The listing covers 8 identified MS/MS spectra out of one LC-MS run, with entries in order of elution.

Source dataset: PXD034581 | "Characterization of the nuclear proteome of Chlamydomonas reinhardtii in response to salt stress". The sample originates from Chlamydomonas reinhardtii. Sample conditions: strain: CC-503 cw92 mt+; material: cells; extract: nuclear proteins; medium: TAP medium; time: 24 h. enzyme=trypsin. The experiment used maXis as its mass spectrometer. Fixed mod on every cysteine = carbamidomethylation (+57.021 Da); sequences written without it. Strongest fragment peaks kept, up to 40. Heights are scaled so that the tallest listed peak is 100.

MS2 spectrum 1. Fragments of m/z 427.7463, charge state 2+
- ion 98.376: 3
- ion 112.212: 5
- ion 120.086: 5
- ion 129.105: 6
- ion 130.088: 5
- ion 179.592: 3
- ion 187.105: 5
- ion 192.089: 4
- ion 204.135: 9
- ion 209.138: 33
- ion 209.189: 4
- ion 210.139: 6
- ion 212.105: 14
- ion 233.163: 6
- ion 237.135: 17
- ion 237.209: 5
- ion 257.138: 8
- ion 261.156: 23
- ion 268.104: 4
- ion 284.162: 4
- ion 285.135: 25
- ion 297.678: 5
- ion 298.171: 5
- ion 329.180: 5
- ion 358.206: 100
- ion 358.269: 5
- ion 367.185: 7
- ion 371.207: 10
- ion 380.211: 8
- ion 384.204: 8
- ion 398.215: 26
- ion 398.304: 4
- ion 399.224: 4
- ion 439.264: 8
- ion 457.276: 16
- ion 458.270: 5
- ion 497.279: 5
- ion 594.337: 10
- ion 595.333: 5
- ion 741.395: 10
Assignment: IFHVPGGK (prob. 99%)
Species: Chlamydomonas reinhardtii
Precursor neutral mass: 853.478 Da
Stretches of unproven order: G7-K8
Fragment matches:
- ion 98.376: 3 <unassigned>
- ion 112.212: 5 <unassigned>
- ion 120.086: 5 <unassigned>
- ion 129.105: 6 <unassigned>
- ion 130.088: 5 <y1-NH3+>
- ion 179.592: 3 <unassigned>
- ion 187.105: 5 <y2-NH3+>
- ion 192.089: 4 <unassigned>
- ion 204.135: 9 <y2+>
- ion 209.138: 33 <internal HV-CO>
- ion 209.189: 4 <unassigned>
- ion 210.139: 6 <unassigned>
- ion 212.105: 14 <unassigned>
- ion 233.163: 6 <a2+>
- ion 237.135: 17 <internal HV>
- ion 237.209: 5 <unassigned>
- ion 257.138: 8 <internal FH-CO>
- ion 261.156: 23 <b2+>
- ion 268.104: 4 <unassigned>
- ion 284.162: 4 <unassigned>
- ion 285.135: 25 <internal FH>
- ion 297.678: 5 <b5++>
- ion 298.171: 5 <unassigned>
- ion 329.180: 5 <unassigned>
- ion 358.206: 100 <y4+>
- ion 358.269: 5 <unassigned>
- ion 367.185: 7 <unassigned>
- ion 371.207: 10 <y7++>
- ion 380.211: 8 <b3-H2O+>
- ion 384.204: 8 <internal FHV>
- ion 398.215: 26 <b3+>
- ion 398.304: 4 <unassigned>
- ion 399.224: 4 <unassigned>
- ion 439.264: 8 <unassigned>
- ion 457.276: 16 <y5+>
- ion 458.270: 5 <unassigned>
- ion 497.279: 5 <b4+>
- ion 594.337: 10 <b5+>
- ion 595.333: 5 <unassigned>
- ion 741.395: 10 <y7+>

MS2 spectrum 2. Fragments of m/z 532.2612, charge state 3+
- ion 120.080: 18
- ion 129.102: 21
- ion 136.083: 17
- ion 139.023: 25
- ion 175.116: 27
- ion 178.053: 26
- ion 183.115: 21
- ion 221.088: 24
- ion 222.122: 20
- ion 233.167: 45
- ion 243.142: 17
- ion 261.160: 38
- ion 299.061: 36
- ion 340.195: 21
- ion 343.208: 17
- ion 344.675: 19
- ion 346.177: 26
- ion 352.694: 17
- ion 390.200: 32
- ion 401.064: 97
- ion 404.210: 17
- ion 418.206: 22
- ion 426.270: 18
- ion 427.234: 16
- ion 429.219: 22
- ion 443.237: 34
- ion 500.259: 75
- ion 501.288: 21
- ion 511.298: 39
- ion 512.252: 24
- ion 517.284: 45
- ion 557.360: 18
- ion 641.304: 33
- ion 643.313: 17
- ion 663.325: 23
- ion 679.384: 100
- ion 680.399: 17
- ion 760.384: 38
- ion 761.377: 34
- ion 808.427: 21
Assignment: FLDHQPPPYGPGGGR (prob. 99%)
Species: Chlamydomonas reinhardtii
Precursor neutral mass: 1593.762 Da
Stretches of unproven order: F1-L2, D3-Q5
Fragment matches:
- ion 120.080: 18 <Imm-F>
- ion 129.102: 21 <unassigned>
- ion 136.083: 17 <unassigned>
- ion 139.023: 25 <unassigned>
- ion 175.116: 27 <y1+>
- ion 178.053: 26 <unassigned>
- ion 183.115: 21 <unassigned>
- ion 221.088: 24 <unassigned>
- ion 222.122: 20 <y5++>
- ion 233.167: 45 <a2+>
- ion 243.142: 17 <unassigned>
- ion 261.160: 38 <b2+>
- ion 299.061: 36 <unassigned>
- ion 340.195: 21 <unassigned>
- ion 343.208: 17 <unassigned>
- ion 344.675: 19 <unassigned>
- ion 346.177: 26 <y4+>
- ion 352.694: 17 <unassigned>
- ion 390.200: 32 <unassigned>
- ion 401.064: 97 <unassigned>
- ion 404.210: 17 <unassigned>
- ion 418.206: 22 <b7++>
- ion 426.270: 18 <unassigned>
- ion 427.234: 16 <unassigned>
- ion 429.219: 22 <y9++>
- ion 443.237: 34 <y5+>
- ion 500.259: 75 <y6+>
- ion 501.288: 21 <unassigned>
- ion 511.298: 39 <unassigned>
- ion 512.252: 24 <internal PPPYG>
- ion 517.284: 45 <unassigned>
- ion 557.360: 18 <unassigned>
- ion 641.304: 33 <b5+>
- ion 643.313: 17 <unassigned>
- ion 663.325: 23 <y7+>
- ion 679.384: 100 <unassigned>
- ion 680.399: 17 <unassigned>
- ion 760.384: 38 <y8+>
- ion 761.377: 34 <unassigned>
- ion 808.427: 21 <unassigned>

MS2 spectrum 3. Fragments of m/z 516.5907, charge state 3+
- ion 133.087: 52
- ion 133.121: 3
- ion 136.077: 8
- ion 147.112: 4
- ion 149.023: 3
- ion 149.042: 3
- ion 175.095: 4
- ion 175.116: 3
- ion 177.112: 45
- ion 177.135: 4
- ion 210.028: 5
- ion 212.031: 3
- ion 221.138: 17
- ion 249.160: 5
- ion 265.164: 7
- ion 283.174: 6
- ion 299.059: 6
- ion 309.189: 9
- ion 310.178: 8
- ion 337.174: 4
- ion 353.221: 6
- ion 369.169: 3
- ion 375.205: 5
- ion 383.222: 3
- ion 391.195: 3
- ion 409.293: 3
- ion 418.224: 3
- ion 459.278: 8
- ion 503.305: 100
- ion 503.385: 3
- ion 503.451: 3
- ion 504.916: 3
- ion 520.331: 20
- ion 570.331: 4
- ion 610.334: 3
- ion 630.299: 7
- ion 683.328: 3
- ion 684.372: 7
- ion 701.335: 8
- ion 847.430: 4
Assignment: AM[+15.9949]RAPSAYNLFYK (prob. 90%)
Species: Chlamydomonas reinhardtii
Precursor neutral mass: 1546.750 Da
Stretches of unproven order: A1-S6, L10-F11
Fragment matches:
- ion 133.087: 52 <unassigned>
- ion 133.121: 3 <unassigned>
- ion 136.077: 8 <Imm-Y>
- ion 147.112: 4 <y1+>
- ion 149.023: 3 <unassigned>
- ion 149.042: 3 <unassigned>
- ion 175.095: 4 <unassigned>
- ion 175.116: 3 <unassigned>
- ion 177.112: 45 <unassigned>
- ion 177.135: 4 <unassigned>
- ion 210.028: 5 <unassigned>
- ion 212.031: 3 <unassigned>
- ion 221.138: 17 <unassigned>
- ion 249.160: 5 <unassigned>
- ion 265.164: 7 <unassigned>
- ion 283.174: 6 <unassigned>
- ion 299.059: 6 <unassigned>
- ion 309.189: 9 <unassigned>
- ion 310.178: 8 <y2+>
- ion 337.174: 4 <unassigned>
- ion 353.221: 6 <unassigned>
- ion 369.169: 3 <unassigned>
- ion 375.205: 5 <unassigned>
- ion 383.222: 3 <unassigned>
- ion 391.195: 3 <unassigned>
- ion 409.293: 3 <unassigned>
- ion 418.224: 3 <unassigned>
- ion 459.278: 8 <unassigned>
- ion 503.305: 100 <unassigned>
- ion 503.385: 3 <unassigned>
- ion 503.451: 3 <unassigned>
- ion 504.916: 3 <unassigned>
- ion 520.331: 20 <unassigned>
- ion 570.331: 4 <y4+>
- ion 610.334: 3 <unassigned>
- ion 630.299: 7 <b6+>
- ion 683.328: 3 <b7-H2O+>
- ion 684.372: 7 <y5+>
- ion 701.335: 8 <b7+>
- ion 847.430: 4 <y6+>

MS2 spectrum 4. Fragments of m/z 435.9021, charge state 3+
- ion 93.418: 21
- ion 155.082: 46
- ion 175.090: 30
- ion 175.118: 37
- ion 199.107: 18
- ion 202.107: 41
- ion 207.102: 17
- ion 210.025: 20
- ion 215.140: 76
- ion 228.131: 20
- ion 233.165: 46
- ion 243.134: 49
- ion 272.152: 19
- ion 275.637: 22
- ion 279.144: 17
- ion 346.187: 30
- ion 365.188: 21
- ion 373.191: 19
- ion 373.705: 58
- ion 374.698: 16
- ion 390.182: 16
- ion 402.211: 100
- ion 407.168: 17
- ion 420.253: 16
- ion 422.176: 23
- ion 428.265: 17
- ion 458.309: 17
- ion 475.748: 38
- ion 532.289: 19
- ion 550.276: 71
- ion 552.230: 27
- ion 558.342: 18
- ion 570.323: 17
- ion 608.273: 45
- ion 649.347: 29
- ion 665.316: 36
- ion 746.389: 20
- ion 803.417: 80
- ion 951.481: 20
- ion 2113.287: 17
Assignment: LELFGPVKSCR (prob. 99%)
Species: Chlamydomonas reinhardtii
Precursor neutral mass: 1304.684 Da
Stretches of unproven order: L1-E2, S9-C10
Fragment matches:
- ion 93.418: 21 <unassigned>
- ion 155.082: 46 <internal GP>
- ion 175.090: 30 <unassigned>
- ion 175.118: 37 <y1+>
- ion 199.107: 18 <unassigned>
- ion 202.107: 41 <unassigned>
- ion 207.102: 17 <unassigned>
- ion 210.025: 20 <unassigned>
- ion 215.140: 76 <a2+>
- ion 228.131: 20 <unassigned>
- ion 233.165: 46 <unassigned>
- ion 243.134: 49 <b2+>
- ion 272.152: 19 <unassigned>
- ion 275.637: 22 <y4++>
- ion 279.144: 17 <unassigned>
- ion 346.187: 30 <unassigned>
- ion 365.188: 21 <y6-NH3++>
- ion 373.191: 19 <unassigned>
- ion 373.705: 58 <y6++>
- ion 374.698: 16 <unassigned>
- ion 390.182: 16 <unassigned>
- ion 402.211: 100 <y7++>
- ion 407.168: 17 <unassigned>
- ion 420.253: 16 <unassigned>
- ion 422.176: 23 <y3+>
- ion 428.265: 17 <unassigned>
- ion 458.309: 17 <unassigned>
- ion 475.748: 38 <y8++>
- ion 532.289: 19 <y9++>
- ion 550.276: 71 <y4+>
- ion 552.230: 27 <unassigned>
- ion 558.342: 18 <unassigned>
- ion 570.323: 17 <unassigned>
- ion 608.273: 45 <unassigned>
- ion 649.347: 29 <y5+>
- ion 665.316: 36 <unassigned>
- ion 746.389: 20 <y6+>
- ion 803.417: 80 <y7+>
- ion 951.481: 20 <unassigned>
- ion 2113.287: 17 <unassigned>

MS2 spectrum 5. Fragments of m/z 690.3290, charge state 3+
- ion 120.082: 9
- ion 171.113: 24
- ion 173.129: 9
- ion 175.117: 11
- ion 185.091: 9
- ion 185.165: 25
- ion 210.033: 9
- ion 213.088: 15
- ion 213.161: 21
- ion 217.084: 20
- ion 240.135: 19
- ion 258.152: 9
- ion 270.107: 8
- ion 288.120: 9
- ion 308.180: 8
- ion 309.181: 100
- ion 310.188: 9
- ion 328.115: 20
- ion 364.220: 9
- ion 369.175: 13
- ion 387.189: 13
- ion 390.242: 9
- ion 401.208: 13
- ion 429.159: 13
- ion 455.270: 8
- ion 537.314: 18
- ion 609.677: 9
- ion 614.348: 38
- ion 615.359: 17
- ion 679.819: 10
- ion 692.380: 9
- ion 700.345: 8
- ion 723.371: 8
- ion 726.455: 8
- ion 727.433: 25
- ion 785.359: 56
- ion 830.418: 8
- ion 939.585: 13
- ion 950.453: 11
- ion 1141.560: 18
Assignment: VASEIPDDTPSSFADFSRK (prob. 90%)
Species: Chlamydomonas reinhardtii
Precursor neutral mass: 2067.965 Da
Stretches of unproven order: V1-A2, S3-E4, P6-T9, P10-F13, A14-D15, S17-K19
Fragment matches:
- ion 120.082: 9 <Imm-F>
- ion 171.113: 24 <b2+>
- ion 173.129: 9 <unassigned>
- ion 175.117: 11 <unassigned>
- ion 185.091: 9 <unassigned>
- ion 185.165: 25 <unassigned>
- ion 210.033: 9 <unassigned>
- ion 213.088: 15 <unassigned>
- ion 213.161: 21 <unassigned>
- ion 217.084: 20 <unassigned>
- ion 240.135: 19 <b3-H2O+>
- ion 258.152: 9 <unassigned>
- ion 270.107: 8 <internal ASE-H2O>
- ion 288.120: 9 <internal ASE>
- ion 308.180: 8 <unassigned>
- ion 309.181: 100 <unassigned>
- ion 310.188: 9 <unassigned>
- ion 328.115: 20 <internal PDD>
- ion 364.220: 9 <unassigned>
- ion 369.175: 13 <b4-H2O+>
- ion 387.189: 13 <b4+>
- ion 390.242: 9 <y3+>
- ion 401.208: 13 <unassigned>
- ion 429.159: 13 <internal PDDT>
- ion 455.270: 8 <unassigned>
- ion 537.314: 18 <y4+>
- ion 609.677: 9 <unassigned>
- ion 614.348: 38 <unassigned>
- ion 615.359: 17 <unassigned>
- ion 679.819: 10 <unassigned>
- ion 692.380: 9 <unassigned>
- ion 700.345: 8 <unassigned>
- ion 723.371: 8 <y6+>
- ion 726.455: 8 <unassigned>
- ion 727.433: 25 <unassigned>
- ion 785.359: 56 <y14++>
- ion 830.418: 8 <unassigned>
- ion 939.585: 13 <unassigned>
- ion 950.453: 11 <unassigned>
- ion 1141.560: 18 <y10+>

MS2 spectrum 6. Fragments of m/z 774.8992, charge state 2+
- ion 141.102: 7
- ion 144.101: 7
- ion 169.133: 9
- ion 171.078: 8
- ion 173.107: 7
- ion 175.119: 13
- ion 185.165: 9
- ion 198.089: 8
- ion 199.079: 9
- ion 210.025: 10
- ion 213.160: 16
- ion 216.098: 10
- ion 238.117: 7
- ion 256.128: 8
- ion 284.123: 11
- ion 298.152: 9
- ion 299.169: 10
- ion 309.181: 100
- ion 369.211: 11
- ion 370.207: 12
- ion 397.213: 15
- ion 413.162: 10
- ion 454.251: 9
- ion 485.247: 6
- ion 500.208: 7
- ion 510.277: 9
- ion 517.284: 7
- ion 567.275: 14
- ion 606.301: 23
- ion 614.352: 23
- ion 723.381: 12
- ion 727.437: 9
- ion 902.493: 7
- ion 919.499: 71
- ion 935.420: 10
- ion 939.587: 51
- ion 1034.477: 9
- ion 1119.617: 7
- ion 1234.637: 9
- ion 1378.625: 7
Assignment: QSVDSIPVQGLYSR (prob. 90%)
Species: Chlamydomonas reinhardtii
Precursor neutral mass: 1547.784 Da
Stretches of unproven order: Q1-S2, S5-I6, P7-V8, Q9-S13
Fragment matches:
- ion 141.102: 7 <unassigned>
- ion 144.101: 7 <unassigned>
- ion 169.133: 9 <unassigned>
- ion 171.078: 8 <unassigned>
- ion 173.107: 7 <unassigned>
- ion 175.119: 13 <y1+>
- ion 185.165: 9 <unassigned>
- ion 198.089: 8 <b2-H2O+>
- ion 199.079: 9 <unassigned>
- ion 210.025: 10 <unassigned>
- ion 213.160: 16 <unassigned>
- ion 216.098: 10 <b2+>
- ion 238.117: 7 <unassigned>
- ion 256.128: 8 <unassigned>
- ion 284.123: 11 <unassigned>
- ion 298.152: 9 <unassigned>
- ion 299.169: 10 <internal QGL>
- ion 309.181: 100 <unassigned>
- ion 369.211: 11 <unassigned>
- ion 370.207: 12 <unassigned>
- ion 397.213: 15 <unassigned>
- ion 413.162: 10 <b4-NH3+>
- ion 454.251: 9 <unassigned>
- ion 485.247: 6 <unassigned>
- ion 500.208: 7 <unassigned>
- ion 510.277: 9 <unassigned>
- ion 517.284: 7 <unassigned>
- ion 567.275: 14 <unassigned>
- ion 606.301: 23 <unassigned>
- ion 614.352: 23 <unassigned>
- ion 723.381: 12 <y6+>
- ion 727.437: 9 <unassigned>
- ion 902.493: 7 <unassigned>
- ion 919.499: 71 <y8+>
- ion 935.420: 10 <unassigned>
- ion 939.587: 51 <unassigned>
- ion 1034.477: 9 <unassigned>
- ion 1119.617: 7 <y10+>
- ion 1234.637: 9 <y11+>
- ion 1378.625: 7 <unassigned>

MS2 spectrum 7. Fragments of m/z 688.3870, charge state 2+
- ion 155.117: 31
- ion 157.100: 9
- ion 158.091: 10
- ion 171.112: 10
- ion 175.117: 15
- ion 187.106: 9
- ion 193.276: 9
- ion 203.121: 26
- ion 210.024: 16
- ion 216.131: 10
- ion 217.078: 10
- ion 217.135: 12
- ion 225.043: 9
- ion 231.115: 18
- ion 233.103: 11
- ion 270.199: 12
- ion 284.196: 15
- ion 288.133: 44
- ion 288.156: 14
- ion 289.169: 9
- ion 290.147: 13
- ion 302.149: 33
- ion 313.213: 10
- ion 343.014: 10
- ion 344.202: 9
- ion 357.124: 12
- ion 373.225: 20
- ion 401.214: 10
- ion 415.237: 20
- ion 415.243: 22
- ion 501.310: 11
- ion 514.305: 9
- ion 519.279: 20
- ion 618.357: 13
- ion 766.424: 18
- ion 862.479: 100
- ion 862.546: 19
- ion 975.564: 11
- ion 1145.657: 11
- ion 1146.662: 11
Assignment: VMGLLPFVSKER (prob. 99%)
Species: Chlamydomonas reinhardtii
Precursor neutral mass: 1374.759 Da
Stretches of unproven order: V1-M2, P6-F7, S9-E11
Fragment matches:
- ion 155.117: 31 <unassigned>
- ion 157.100: 9 <unassigned>
- ion 158.091: 10 <y1-NH3+>
- ion 171.112: 10 <internal GL>
- ion 175.117: 15 <y1+>
- ion 187.106: 9 <internal VS>
- ion 193.276: 9 <unassigned>
- ion 203.121: 26 <a2+>
- ion 210.024: 16 <unassigned>
- ion 216.131: 10 <internal SK>
- ion 217.078: 10 <unassigned>
- ion 217.135: 12 <unassigned>
- ion 225.043: 9 <unassigned>
- ion 231.115: 18 <b2+>
- ion 233.103: 11 <unassigned>
- ion 270.199: 12 <unassigned>
- ion 284.196: 15 <internal GLL>
- ion 288.133: 44 <b3+>
- ion 288.156: 14 <unassigned>
- ion 289.169: 9 <unassigned>
- ion 290.147: 13 <unassigned>
- ion 302.149: 33 <unassigned>
- ion 313.213: 10 <unassigned>
- ion 343.014: 10 <unassigned>
- ion 344.202: 9 <unassigned>
- ion 357.124: 12 <unassigned>
- ion 373.225: 20 <unassigned>
- ion 401.214: 10 <unassigned>
- ion 415.237: 20 <y3-NH3+>
- ion 415.243: 22 <unassigned>
- ion 501.310: 11 <unassigned>
- ion 514.305: 9 <b5+>
- ion 519.279: 20 <y4+>
- ion 618.357: 13 <y5+>
- ion 766.424: 18 <unassigned>
- ion 862.479: 100 <y7+>
- ion 862.546: 19 <unassigned>
- ion 975.564: 11 <y8+>
- ion 1145.657: 11 <y10+>
- ion 1146.662: 11 <y10+ isotope>

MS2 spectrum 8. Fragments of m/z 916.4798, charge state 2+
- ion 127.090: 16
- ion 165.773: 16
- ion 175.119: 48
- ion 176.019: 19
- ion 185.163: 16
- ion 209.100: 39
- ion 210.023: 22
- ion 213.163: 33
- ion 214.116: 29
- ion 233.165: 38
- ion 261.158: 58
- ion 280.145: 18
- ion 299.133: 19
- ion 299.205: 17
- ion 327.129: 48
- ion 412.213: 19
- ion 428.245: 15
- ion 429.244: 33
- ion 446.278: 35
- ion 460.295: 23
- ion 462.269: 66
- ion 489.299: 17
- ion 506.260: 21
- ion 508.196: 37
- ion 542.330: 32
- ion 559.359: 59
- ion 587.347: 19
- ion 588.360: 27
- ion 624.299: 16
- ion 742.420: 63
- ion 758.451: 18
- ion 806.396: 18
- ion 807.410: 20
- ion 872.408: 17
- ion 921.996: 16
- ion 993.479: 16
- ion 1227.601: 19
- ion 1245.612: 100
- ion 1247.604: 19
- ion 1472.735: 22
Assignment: LFVGGLPNDISAADLSSR (prob. 90%)
Species: Chlamydomonas reinhardtii
Precursor neutral mass: 1830.945 Da
Stretches of unproven order: L1-F2, G4-L6, P7-I10, S11-D14, L15-S17
Fragment matches:
- ion 127.090: 16 <unassigned>
- ion 165.773: 16 <unassigned>
- ion 175.119: 48 <y1+>
- ion 176.019: 19 <unassigned>
- ion 185.163: 16 <unassigned>
- ion 209.100: 39 <unassigned>
- ion 210.023: 22 <unassigned>
- ion 213.163: 33 <unassigned>
- ion 214.116: 29 <unassigned>
- ion 233.165: 38 <a2+>
- ion 261.158: 58 <b2+>
- ion 280.145: 18 <unassigned>
- ion 299.133: 19 <unassigned>
- ion 299.205: 17 <unassigned>
- ion 327.129: 48 <internal PND>
- ion 412.213: 19 <unassigned>
- ion 428.245: 15 <unassigned>
- ion 429.244: 33 <unassigned>
- ion 446.278: 35 <unassigned>
- ion 460.295: 23 <unassigned>
- ion 462.269: 66 <y4+>
- ion 489.299: 17 <unassigned>
- ion 506.260: 21 <unassigned>
- ion 508.196: 37 <unassigned>
- ion 542.330: 32 <unassigned>
- ion 559.359: 59 <a6+>
- ion 587.347: 19 <b6+>
- ion 588.360: 27 <unassigned>
- ion 624.299: 16 <unassigned>
- ion 742.420: 63 <unassigned>
- ion 758.451: 18 <unassigned>
- ion 806.396: 18 <y8+>
- ion 807.410: 20 <unassigned>
- ion 872.408: 17 <unassigned>
- ion 921.996: 16 <unassigned>
- ion 993.479: 16 <unassigned>
- ion 1227.601: 19 <y12-H2O+>
- ion 1245.612: 100 <y12+>
- ion 1247.604: 19 <unassigned>
- ion 1472.735: 22 <y15+>